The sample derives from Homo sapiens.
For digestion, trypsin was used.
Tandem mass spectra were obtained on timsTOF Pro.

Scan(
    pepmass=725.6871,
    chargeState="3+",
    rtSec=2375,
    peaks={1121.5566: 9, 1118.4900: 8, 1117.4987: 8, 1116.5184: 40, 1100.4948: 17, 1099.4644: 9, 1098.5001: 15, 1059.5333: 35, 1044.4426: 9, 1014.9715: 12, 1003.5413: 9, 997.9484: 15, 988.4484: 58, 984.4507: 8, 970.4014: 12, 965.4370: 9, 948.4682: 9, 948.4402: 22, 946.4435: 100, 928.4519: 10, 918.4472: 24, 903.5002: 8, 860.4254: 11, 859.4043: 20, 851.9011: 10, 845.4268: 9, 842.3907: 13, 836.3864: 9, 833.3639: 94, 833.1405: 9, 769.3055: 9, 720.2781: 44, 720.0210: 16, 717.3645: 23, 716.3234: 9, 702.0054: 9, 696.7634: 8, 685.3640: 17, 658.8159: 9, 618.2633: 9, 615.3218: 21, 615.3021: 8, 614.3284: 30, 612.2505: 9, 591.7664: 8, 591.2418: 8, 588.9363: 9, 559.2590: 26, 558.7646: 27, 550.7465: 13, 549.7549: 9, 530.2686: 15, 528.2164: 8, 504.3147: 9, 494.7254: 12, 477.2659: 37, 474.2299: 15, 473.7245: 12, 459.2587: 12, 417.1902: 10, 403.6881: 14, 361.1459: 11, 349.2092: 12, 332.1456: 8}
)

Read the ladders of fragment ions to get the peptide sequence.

The uncharged mass of the precursor at m/z 725.6871 (3+) is 2174.039 Da.

Here is the y series, read from the C-terminus and starting from water plus a proton (19.018):
y(n) 349.2092: +330.1914 = an open gap
y(n) 477.2659: +128.0567 = Q
y(n) 614.3284: +137.0625 = H
y(n) 685.3640: +71.0356 = A
y(n) 859.4043: +174.0403 = C(+71.04)
y(n) 988.4484: +129.0441 = E
y(n) 1116.5184: +128.0700 = Q
Intact peptide (MH+) less the final y ion: 1058.53 = an open gap

b ladder from the N-terminus, baseline proton = 1.007:
b(n) 417.1902: +416.1829 = an open gap
b(n) 591.2418: +174.0516 = C(+71.04)
b(n) 720.2781: +129.0363 = E
b(n) 833.3639: +113.0858 = L/I
b(n) 946.4435: +113.0796 = L/I
b(n) 1059.5333: +113.0898 = L/I

Together the steps give [416.1829 Da]C[+71.0371]ELLLQEC[+71.0371]AHQ[330.1914 Da], with each open stretch written as its mass. Read L as L or I.

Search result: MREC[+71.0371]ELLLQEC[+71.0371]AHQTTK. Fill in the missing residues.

416.1829: MRE, 416.184 by calculation
330.1914: TTK, 330.190 by calculation
Total: 2174.028 Da calculated, 2174.039 Da from the precursor.

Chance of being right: 0.99
Fragment annotation: 349.21 y(3), 477.27 y(4), 614.33 y(5), 685.36 y(6), 859.40 y(7), 988.45 y(8), 494.73 y(8)^2+, 1116.52 y(9), 558.76 y(9)^2+, 615.30 y(10)^2+, 417.19 b(3), 591.24 b(4), 720.28 b(5), 833.36 b(6), 946.44 b(7), 473.72 b(7)^2+, 1059.53 b(8), 530.27 b(8)^2+, 658.82 b(10)^2+, 1014.97 b(16)^2+, 459.26 y(4)-H2O, 842.39 y(7)-NH3, 1098.50 y(9)-H2O, 1099.46 y(9)-NH3, 549.75 y(9)-H2O^2+, 928.45 b(7)-H2O, 918.45 a(7), 720.02 p-NH3^3+